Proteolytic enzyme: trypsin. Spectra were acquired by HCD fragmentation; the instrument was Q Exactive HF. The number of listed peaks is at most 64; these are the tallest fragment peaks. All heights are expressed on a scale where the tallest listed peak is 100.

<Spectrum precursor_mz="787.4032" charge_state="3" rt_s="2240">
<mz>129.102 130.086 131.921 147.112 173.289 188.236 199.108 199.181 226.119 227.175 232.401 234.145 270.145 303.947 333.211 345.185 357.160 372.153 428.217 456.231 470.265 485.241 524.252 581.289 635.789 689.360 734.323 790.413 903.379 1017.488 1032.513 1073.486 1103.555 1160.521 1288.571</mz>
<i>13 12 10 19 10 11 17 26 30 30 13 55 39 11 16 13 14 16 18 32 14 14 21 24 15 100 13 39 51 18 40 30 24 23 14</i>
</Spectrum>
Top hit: ILNEAGISMLSQANQTPQMVSK (90%)
Mods: none
Mass error: +0.1 ppm
Intensity explained: 65%
Bond coverage: 9 of 21
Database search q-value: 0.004
Residues the ladder does not order: N3-E4, A5-Q12, N14-Q15, P17-M19
What each peak is:
147.112,y1
234.145,y2
333.211,y3
689.360,y6
345.185,y6^2
790.413,y7
1032.513,y9
1103.555,y10
227.175,b2
470.265,b4
129.102,y1-H2O
130.086,y1-NH3
581.289,b6-NH3
199.181,a2
199.108,internal TP
226.119,internal PQ
357.160,internal PQM
372.153,internal NEAG
428.217,internal LNEA
456.231,internal PQMV